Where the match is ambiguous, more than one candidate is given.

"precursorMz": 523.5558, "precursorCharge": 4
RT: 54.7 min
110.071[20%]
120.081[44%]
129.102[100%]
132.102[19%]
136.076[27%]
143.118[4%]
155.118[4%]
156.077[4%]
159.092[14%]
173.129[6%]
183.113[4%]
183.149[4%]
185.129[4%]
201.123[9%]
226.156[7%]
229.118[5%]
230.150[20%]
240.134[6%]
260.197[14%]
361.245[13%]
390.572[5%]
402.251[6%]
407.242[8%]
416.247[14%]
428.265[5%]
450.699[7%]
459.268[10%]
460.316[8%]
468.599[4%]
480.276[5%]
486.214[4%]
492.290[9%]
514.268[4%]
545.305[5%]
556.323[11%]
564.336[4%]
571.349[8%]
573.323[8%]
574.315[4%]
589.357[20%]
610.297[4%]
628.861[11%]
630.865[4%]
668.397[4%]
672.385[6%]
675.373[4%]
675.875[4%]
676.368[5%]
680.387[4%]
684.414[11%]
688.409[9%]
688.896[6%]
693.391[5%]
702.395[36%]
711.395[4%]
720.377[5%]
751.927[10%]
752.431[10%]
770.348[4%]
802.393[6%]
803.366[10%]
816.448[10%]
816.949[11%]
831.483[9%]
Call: ARLSQKFPKAEFVEVTKL - firm, 99%
Mods: none | Mass error: +2.5 ppm | Matched intensity: 51% | Backbone bonds with an ion: 12 of 17 | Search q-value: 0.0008 | From protein: Albumin (ALB, P02769) | Organism: Bos taurus
Peak identities: 120.081 F immonium | 132.102 y1+ | 173.129 LS-CO internal | 183.113 LS-H2O internal | 201.123 LS internal | 226.156 PK internal | 229.118 VE internal | 230.150 TK internal | 260.197 y2+ | 361.245 y3+ | 407.242 b7-H2O++ | 416.247 b7++ | 428.265 b4+ | 460.316 y4+ | 468.599 b12+++ | 556.323 b5+ | 564.336 b10++ | 571.349 y5-H2O+ | 589.357 y5+ | 628.861 b11++ | 630.865 y11++ | 684.414 b6+ | 693.391 b12-H2O++ | 702.395 b12++ | 751.927 b13++ | 752.431 b13++ M+1 | 816.448 b14++ | 816.949 b14++ M+1 | 831.483 b7+

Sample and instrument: Species listed for the study: Escherichia coli and Homo sapiens. Recorded for this sample: strain: A549; material: cells. Digestion: none; peptides measured without protease treatment. The instrument in this experiment was Orbitrap Exploris 480; ions were fragmented by HCD.